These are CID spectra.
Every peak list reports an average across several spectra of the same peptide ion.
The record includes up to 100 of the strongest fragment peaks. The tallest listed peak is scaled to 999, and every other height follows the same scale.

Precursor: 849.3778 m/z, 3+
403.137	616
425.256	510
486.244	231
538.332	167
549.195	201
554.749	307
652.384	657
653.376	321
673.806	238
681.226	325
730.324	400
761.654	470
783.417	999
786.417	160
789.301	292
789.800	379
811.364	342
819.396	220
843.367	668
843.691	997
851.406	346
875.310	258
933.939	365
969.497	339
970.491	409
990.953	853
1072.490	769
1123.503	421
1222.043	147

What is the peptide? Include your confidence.
1. N(+0.98)GETYN(+0.98)GHLVNC(+57.02)DTWMNIHLR: 0.99

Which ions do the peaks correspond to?
403.137 b4, 425.256 y3, 538.332 y4, 652.384 y5, 653.376 y5 13C, 681.226 b6, 730.324 y11(2+), 783.417 y6, 789.301 b14(2+), 789.800 b14(2+) 13C, 843.367 parent-18(3+), 843.691 parent-17(3+), 875.310 b8, 969.497 y7, 970.491 y7 13C, 990.953 y16(2+), 1072.490 y17(2+)

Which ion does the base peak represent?
m/z 783.417 is y6: the last 6 residues (MNIHLR), charge 1+.

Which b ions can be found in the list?
b4, b6, b8 and b14.

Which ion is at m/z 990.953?
For m/z 990.953, the assignment is y16(2+): the last 16 residues (NGHLVNCDTWMNIHLR), charge 2+.